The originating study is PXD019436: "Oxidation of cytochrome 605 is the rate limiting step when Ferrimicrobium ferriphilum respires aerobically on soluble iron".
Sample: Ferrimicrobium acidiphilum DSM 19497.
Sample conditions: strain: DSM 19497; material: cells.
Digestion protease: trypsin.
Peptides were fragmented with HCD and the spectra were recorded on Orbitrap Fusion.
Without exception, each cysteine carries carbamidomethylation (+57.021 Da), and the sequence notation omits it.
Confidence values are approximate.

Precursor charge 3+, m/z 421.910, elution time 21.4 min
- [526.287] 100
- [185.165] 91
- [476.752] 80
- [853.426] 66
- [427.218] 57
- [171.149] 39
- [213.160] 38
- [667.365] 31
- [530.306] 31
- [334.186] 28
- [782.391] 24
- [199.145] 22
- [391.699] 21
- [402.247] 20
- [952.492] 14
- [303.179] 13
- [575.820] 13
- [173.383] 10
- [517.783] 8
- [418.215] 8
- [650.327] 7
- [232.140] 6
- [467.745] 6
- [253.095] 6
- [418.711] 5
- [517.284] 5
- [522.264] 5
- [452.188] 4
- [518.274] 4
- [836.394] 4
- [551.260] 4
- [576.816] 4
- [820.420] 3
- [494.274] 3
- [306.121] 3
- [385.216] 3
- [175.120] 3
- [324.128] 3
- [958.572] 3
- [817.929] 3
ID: LVVVADHQVAGR, firm
Modifications: none
Chemical formula: C55H94N18O16
Share of listed intensity explained: 92%
Backbone bonds with an ion: 11 of 11
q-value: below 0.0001
From protein: biotin--[biotin carboxyl-carrier protein] ligase (birA, A0A0D8FXV8)
Observed mass: 1262.708 Da
Order not fixed by the main ion series: none
Peak annotations: y1 175.120, y2 232.140, y3 303.179, y4 402.247, y5 530.306, y6 667.365, y6++ 334.186, y7 782.391, y7++ 391.699, y8 853.426, y8++ 427.218, y9 952.492, y9++ 476.752, y10++ 526.287, y11++ 575.820, b2 213.160, y4-NH3 385.216, y8-NH3 836.394, y8-H2O++ 418.215, y9-H2O++ 467.745, y10-H2O++ 517.284, a2 185.165, int. VV-CO 171.149, int. VV 199.145, int. DH 253.095, int. ADH 324.128, int. ADHQ 452.188